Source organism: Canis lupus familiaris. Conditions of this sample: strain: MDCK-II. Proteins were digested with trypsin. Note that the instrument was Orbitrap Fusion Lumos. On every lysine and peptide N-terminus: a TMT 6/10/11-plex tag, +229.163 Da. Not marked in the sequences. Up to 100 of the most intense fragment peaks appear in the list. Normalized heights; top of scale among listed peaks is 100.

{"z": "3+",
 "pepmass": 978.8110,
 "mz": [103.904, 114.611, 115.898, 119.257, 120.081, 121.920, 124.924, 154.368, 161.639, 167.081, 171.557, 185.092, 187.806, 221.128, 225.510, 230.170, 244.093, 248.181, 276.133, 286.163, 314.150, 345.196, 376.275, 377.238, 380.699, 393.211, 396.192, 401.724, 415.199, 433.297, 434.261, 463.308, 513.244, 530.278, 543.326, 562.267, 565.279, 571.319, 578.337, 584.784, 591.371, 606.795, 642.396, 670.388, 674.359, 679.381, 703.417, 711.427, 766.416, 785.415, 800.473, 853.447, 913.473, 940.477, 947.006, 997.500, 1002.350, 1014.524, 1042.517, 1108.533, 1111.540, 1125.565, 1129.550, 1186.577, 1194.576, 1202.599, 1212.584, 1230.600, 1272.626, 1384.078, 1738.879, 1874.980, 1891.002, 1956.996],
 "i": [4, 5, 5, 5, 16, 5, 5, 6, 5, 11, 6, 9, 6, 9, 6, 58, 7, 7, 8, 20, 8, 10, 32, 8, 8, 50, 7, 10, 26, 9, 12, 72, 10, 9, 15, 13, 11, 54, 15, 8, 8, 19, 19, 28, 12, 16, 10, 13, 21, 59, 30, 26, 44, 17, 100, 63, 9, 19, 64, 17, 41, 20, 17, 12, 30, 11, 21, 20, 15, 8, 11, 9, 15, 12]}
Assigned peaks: y1 +K at 376.275; y2 +S at 463.308; y3 +D at 578.337; y4 +T at 679.381; y5 +S at 766.416; y6 +S at 853.447; y7 +S at 940.477; y8 +G at 997.500; y9 +Q at 1125.565; y10 +F at 1272.626; b1 +F at 377.238; b2 +G at 434.261; b3 +H at 571.319; b3^2 at 286.163; b4 +V at 670.388; b5 +D at 785.415; b5^2 at 393.211; b6 +Q at 913.473; b7 +E at 1042.517; b8 +S at 1129.550; b8^2 at 565.279; b9 +T at 1230.600; y9-NH3 at 1108.533; b7-NH3^2 at 513.244; b8-H2O at 1111.540; b9-H2O at 1212.584; b9-H2O^2 at 606.795; a3 at 543.326; a4 at 642.396; a7 at 1014.524; a9 at 1202.599; int(PS-H2O) at 167.081; int(PS) at 185.092; int(DQ) at 244.093; int(FQ) at 276.133; int(FTF) at 396.192; immonium F at 120.081; whole tag at 230.170
Proposed sequence: FGHVDQESTPSFTFQGSSSTDSK
Probability correct: 0.99
Runners-up: -
PTMs: only the fixed ones
Calculated monoisotopic mass: 2933.4085 Da
Precursor error: +0.9 ppm
Cleavages seen: 19 of 22
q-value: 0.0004
Order not fixed by the main ion series: P10-T13